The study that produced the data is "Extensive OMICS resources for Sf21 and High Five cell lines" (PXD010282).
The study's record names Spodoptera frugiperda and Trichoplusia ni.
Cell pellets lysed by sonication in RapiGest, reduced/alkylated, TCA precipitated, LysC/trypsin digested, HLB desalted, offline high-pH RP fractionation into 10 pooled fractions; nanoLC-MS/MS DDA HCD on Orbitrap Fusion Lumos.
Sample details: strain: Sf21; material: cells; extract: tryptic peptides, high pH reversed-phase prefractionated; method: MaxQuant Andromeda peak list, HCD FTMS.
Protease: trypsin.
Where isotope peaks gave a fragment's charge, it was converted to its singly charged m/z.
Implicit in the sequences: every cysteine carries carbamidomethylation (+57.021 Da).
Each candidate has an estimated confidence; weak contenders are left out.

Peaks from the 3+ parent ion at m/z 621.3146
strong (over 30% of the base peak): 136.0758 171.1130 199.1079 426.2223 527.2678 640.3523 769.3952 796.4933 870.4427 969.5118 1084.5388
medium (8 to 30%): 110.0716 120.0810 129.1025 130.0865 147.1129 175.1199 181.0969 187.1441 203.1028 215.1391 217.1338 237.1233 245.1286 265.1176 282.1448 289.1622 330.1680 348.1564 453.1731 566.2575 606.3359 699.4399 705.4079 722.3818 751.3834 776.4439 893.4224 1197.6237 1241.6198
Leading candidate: TPTTYTLDVTELTHNR
Est. probability: 99%
Monoisotopic mass: 1860.9218 Da; Share of listed intensity explained: 68%; Cleavages seen: 11 of 15; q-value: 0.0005
Fragment annotation: 110.0716 -> immonium H, 136.0758 -> immonium Y, 171.1130 -> a2, 175.1199 -> y1, 181.0969 -> b2-H2O, 187.1441 -> internal TL-CO, 199.1079 -> b2, 203.1028 -> internal TT, 215.1391 -> internal TL, 237.1233 -> internal TY-CO, 265.1176 -> internal TY, 282.1448 -> b3-H2O, 289.1622 -> y2, 330.1680 -> internal TLD, 426.2223 -> y3, 527.2678 -> y4, 640.3523 -> y5, 751.3834 -> y6-H2O, 769.3952 -> y6, 870.4427 -> y7, 893.4224 -> b8, 969.5118 -> y8, 1084.5388 -> y9, 1197.6237 -> y10